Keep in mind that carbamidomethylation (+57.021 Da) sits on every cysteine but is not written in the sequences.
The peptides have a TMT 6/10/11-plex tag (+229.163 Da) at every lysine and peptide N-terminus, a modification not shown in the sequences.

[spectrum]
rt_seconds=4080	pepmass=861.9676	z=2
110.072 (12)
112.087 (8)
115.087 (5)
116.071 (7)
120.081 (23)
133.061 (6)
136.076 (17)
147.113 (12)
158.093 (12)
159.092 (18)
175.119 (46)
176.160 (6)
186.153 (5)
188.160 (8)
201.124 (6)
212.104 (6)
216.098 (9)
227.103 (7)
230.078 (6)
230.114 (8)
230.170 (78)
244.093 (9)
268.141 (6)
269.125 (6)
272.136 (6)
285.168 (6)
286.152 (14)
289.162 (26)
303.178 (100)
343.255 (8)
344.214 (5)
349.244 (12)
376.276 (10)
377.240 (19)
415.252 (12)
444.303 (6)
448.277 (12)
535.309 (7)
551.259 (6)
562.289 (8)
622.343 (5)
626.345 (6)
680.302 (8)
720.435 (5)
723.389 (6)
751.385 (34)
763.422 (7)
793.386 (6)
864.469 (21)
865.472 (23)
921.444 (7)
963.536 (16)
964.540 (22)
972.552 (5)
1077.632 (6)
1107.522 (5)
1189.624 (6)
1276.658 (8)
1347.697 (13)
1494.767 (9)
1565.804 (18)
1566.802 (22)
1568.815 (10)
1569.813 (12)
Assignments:
175.119 y1 +R
303.178 y2 +Q
972.552 y9
377.240 b1 +F
448.277 b2 +A
535.309 b3 +S
622.343 b4 +S
751.385 b5 +E
864.469 b6 +I
963.536 b7 +V
158.093 y1-NH3
285.168 y2-H2O
286.152 y2-NH3
349.244 a1
723.389 a5
212.104 internal-SAA-H2O
230.114 internal-SAA
112.087 immonium R-NH3
120.081 immonium F
230.170 cleaved tag
865.472 b6 iso1
Match: FASSEIVISAADQR
Certainty: 99%
Modified residues: only the fixed ones | Molecular formula: C72[13C]4H124N19[15N]O25 | Theoretical neutral mass: 1721.9151 Da | Error: +3.2 ppm | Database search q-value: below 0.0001 | Precursor neutral mass: 1721.921 Da

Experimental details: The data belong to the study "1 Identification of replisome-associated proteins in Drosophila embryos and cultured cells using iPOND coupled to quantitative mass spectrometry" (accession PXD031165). Sample: Drosophila melanogaster. Experimental condition: extract: iPOND streptavidin pull-down of EdU-labelled nascent chromatin; multiplexed conditions: EdU pulse and thymidine chase replicates. Protease used: trypsin. Ions fragmented via HCD.